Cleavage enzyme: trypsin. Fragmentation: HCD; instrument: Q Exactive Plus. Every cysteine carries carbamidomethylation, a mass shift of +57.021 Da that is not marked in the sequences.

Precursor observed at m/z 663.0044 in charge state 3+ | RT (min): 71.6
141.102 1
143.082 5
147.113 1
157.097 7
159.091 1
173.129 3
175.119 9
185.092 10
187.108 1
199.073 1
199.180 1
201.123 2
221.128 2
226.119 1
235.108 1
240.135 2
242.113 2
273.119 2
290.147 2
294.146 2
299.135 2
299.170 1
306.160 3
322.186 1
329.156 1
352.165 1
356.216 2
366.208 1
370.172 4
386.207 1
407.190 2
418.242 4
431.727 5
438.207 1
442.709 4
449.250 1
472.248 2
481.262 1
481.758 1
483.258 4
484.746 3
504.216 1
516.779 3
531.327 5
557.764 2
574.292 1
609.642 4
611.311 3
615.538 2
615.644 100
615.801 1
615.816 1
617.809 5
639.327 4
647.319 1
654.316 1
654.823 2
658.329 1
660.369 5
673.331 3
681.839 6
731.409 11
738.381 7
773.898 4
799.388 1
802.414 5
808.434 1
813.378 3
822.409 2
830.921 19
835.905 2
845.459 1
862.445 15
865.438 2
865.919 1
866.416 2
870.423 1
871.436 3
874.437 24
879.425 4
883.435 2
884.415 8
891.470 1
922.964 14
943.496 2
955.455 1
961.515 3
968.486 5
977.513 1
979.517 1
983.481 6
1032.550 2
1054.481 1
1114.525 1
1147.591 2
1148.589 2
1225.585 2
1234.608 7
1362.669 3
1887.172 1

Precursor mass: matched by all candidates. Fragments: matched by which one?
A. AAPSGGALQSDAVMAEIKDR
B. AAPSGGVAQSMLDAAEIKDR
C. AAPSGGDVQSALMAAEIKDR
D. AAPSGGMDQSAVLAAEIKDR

A, which is AAPSGGALQSDAVMAEIKDR. b and y ions matched: 27 for A, 15 for B, 14 for C and 14 for D.

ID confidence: very strong
Fragment ions:
  143.08 b2+
  157.10 int(PS-CO)
  175.12 y1+
  185.09 int(PS)
  240.14 b3+
  242.11 int(PSG)
  273.12 y2-NH3+
  290.15 y2+
  299.14 int(PSGG)
  299.17 int(GGAL)
  366.21 y6++
  370.17 int(PSGGA)
  418.24 y3+
  431.73 y7++
  481.26 y8++
  483.26 int(PSGGAL)
  516.78 y9++
  531.33 y4+
  574.29 y10++
  615.64 y18+++
  617.81 y11++
  639.33 y19+++
  660.37 y5+
  673.33 y12-NH3++
  681.84 y12++
  731.41 y6+
  738.38 y13++
  773.90 y14++
  802.41 y15++
  822.41 b10-H2O+
  830.92 y16++
  862.45 y7+
  865.44 y17-H2O++
  865.92 y17-NH3++
  866.42 y17-NH3++ isotope
  874.44 y17++
  922.96 y18++
  943.50 y8-H2O+
  955.46 b11+
  961.52 y8+
  1032.55 y9+
  1234.61 y11+
  1362.67 y12+